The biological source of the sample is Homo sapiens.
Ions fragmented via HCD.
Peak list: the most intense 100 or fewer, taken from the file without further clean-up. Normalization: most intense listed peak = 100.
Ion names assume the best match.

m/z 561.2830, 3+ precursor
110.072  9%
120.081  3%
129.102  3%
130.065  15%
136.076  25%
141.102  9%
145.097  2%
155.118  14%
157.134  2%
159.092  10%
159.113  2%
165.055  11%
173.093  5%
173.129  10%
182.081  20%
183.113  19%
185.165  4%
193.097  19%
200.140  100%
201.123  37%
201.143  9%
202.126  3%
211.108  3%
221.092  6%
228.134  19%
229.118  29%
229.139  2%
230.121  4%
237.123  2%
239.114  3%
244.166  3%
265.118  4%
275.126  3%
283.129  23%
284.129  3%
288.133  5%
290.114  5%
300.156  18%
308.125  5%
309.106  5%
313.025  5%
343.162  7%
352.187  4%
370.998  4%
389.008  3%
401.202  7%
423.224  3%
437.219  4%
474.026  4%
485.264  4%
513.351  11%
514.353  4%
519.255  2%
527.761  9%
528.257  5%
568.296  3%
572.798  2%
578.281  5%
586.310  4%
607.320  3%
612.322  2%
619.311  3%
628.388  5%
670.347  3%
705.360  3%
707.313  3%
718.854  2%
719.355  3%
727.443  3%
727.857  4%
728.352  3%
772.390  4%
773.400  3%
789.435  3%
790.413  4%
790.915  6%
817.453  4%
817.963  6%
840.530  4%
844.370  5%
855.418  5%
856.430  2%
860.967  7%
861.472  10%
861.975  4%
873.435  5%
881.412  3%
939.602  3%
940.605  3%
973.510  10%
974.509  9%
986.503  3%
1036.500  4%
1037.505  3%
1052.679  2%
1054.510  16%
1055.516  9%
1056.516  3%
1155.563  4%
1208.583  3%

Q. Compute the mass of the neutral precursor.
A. From (m/z − 1.00728) × 3 we get 1680.827 Da.

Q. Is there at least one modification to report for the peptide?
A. No, none.

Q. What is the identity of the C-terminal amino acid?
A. Residue: tyrosine (Y).

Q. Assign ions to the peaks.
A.
200.14: a2
201.12: int(ID-CO)
229.12: int(ID)
136.08: imm. Y
283.13: y2
182.08: y1
228.13: b2
300.16: int(DLA)
1054.51: y8
159.09: imm. W
110.07: imm. H
201.14: a2 M+1
527.76: y8^2
1055.52: y8 M+1
401.20: int(DLAT)
343.16: b3
844.37: y6
173.09: int(AT)
578.28: y9^2
288.13: int(TW)
265.12: y2-H2O
1155.56: y9
586.31: int(PLHHT)
727.86: y12^2
485.26: int(PLHH)
1036.50: y8-H2O
230.12: int(ID) M+1
772.39: int(PLHHTW)
202.13: int(ID-CO) M+1
707.31: y5
275.13: int(HH)
1056.52: y8 M+2
670.35: y11^2
239.11: int(HT)
607.32: b11^2
284.13: y2 M+1
211.11: b2-NH3
1037.51: y8-H2O M+1
719.36: y12-H2O^2 M+1
1208.58: y10-H2O
145.10: int(AT-CO)
229.14: b2 M+1
718.85: y12-H2O^2

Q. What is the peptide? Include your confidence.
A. NIDLATPLHHTWTY
Match confidence: 0.99